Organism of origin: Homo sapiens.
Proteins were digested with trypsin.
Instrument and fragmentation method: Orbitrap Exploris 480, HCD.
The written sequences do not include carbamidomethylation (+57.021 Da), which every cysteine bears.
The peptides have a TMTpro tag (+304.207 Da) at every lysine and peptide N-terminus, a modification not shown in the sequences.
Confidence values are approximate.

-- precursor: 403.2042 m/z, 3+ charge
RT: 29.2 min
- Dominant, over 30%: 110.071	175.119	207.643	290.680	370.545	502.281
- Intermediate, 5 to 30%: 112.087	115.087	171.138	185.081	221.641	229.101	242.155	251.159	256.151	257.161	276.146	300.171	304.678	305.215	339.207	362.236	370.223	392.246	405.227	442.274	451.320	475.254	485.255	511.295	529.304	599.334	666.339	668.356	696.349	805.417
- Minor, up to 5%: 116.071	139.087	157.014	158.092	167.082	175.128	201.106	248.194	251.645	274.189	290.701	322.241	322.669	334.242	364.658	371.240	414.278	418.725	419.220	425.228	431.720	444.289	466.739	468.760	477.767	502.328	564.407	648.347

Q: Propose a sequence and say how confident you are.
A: {"HS(ph)PPMVR": 0.99}

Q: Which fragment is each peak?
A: imm. H = 110.071, imm. R-NH3 = 112.087, y1-NH3 = 158.092, y1 = 175.119, internal PM-CO = 201.106, b1++ = 221.641, internal PM = 229.101, y4++ = 251.645, b2-H3PO4++ = 256.151, y2-NH3 = 257.161, y2 = 274.189, y5++ = 300.171, b3-H3PO4++ = 304.678, whole tag = 305.215, precursor-H3PO4+++ = 370.545, y3 = 405.227, a1 = 414.278, b5-H3PO4++ = 418.725, b1 = 442.274, y4-NH3 = 485.255, y4 = 502.281, b2-H3PO4 = 511.295, y5 = 599.334, y6-H3PO4 = 668.356

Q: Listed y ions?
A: y1, y2, y3, y4 and y5.

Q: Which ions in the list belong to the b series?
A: b1.

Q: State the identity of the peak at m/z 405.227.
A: The peak at m/z 405.227 is y3: the last 3 residues (MVR), charge 1+.

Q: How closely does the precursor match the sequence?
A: Against the calculated m/z of 403.2041, the error is +0.2 ppm.